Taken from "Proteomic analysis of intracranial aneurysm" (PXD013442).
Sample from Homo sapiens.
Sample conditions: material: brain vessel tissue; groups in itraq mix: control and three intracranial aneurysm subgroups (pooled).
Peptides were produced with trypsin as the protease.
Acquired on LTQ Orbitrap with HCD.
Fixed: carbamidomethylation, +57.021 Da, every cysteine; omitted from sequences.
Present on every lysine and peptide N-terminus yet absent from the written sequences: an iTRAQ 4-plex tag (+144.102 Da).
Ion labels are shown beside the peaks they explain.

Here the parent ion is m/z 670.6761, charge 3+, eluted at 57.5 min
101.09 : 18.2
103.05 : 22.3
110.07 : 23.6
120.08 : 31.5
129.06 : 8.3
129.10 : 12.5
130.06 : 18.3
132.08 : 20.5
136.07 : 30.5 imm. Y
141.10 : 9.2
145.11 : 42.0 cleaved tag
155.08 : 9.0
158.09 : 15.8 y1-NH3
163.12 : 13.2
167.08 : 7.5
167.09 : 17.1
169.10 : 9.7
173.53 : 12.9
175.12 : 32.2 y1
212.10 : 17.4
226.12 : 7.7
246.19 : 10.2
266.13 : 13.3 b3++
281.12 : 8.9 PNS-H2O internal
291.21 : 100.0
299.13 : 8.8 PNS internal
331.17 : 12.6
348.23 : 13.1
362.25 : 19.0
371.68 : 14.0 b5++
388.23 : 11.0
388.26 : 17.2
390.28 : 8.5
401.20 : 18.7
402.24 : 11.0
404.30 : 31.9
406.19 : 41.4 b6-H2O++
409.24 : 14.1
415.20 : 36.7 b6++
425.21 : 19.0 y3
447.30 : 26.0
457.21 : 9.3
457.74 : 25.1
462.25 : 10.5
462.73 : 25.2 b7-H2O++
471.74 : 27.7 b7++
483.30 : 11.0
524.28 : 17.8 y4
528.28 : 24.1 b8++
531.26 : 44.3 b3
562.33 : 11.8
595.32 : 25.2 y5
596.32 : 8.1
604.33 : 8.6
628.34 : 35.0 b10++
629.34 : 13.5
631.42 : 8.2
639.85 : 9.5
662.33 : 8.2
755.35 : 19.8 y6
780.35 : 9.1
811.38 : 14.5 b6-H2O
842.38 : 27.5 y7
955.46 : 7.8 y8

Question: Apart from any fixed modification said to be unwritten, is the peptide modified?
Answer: No modification to report.

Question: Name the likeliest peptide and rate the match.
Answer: DRDPNSLLISCAVSYR, probability 99%

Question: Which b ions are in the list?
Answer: b3, b5, b6, b7, b8 and b10.

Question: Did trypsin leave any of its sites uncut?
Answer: 1 (after R2).

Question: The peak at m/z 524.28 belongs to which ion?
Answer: Assignment for m/z 524.28: y4, i.e. the last 4 residues (VSYR), charge 1+.

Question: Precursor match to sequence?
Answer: The mass error is -2.9 ppm, as the calculated m/z is 670.6780.